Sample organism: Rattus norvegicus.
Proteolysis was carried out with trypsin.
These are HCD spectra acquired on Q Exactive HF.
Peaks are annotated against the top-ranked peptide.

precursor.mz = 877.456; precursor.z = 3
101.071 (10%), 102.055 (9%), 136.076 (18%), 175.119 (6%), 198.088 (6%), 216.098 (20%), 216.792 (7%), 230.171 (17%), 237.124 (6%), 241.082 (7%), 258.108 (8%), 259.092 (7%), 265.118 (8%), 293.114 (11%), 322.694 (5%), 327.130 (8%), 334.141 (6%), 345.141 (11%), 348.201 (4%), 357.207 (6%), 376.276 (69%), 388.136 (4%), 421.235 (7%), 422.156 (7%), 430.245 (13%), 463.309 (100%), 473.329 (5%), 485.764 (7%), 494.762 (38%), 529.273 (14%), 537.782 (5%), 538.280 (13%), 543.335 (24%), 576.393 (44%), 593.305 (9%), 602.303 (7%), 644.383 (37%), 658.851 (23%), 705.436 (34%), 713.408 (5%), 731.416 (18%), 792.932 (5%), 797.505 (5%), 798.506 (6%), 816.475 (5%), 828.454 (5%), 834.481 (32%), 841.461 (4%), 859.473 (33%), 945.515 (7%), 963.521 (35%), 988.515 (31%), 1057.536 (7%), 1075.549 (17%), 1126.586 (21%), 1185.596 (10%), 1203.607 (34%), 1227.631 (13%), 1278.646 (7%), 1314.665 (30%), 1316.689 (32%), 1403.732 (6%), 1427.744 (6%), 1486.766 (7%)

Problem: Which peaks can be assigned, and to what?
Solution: 376.276 y1 +K[TMT6plex], 463.309 y2 +S, 576.393 y3 +L, 705.436 y4 +E, 834.481 y5 +E, 963.521 y6 +E, 1126.586 y7 +Y, 1227.631 y8 +T, 1314.665 y9 +S, 1427.744 y10 +I, 543.335 b3 +[TMT6plex]-AEI, 644.383 b4 +T, 731.416 b5 +S, 859.473 b6 +Q, 988.515 b7 +E, 1075.549 b8 +S, 1203.607 b9 +Q, 1316.689 b10 +I, 1403.732 b11 +S, 816.475 y5-H2O, 945.515 y6-H2O, 713.408 b5-H2O, 841.461 b6-H2O, 1057.536 b8-H2O, 1185.596 b9-H2O, 1486.766 b12-H2O, 198.088 int. SQ-H2O, 216.098 int. SQ, 237.124 int. TY-CO, 241.082 int. EE-H2O, 258.108 int. QE, 259.092 int. EE, 265.118 int. TY, 293.114 int. YE, 327.130 int. SQE-H2O, 345.141 int. SQE, 388.136 int. EEE, 422.156 int. YEE, 101.071 immonium Q, 102.055 immonium E, 136.076 immonium Y, 230.171 whole tag

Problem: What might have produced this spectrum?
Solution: [TMT6plex]-AEITSQESQISTYEEELSK[TMT6plex], very strong, 99%

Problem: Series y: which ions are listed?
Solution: y1, y2, y3, y4, y5, y6, y7, y8, y9 and y10.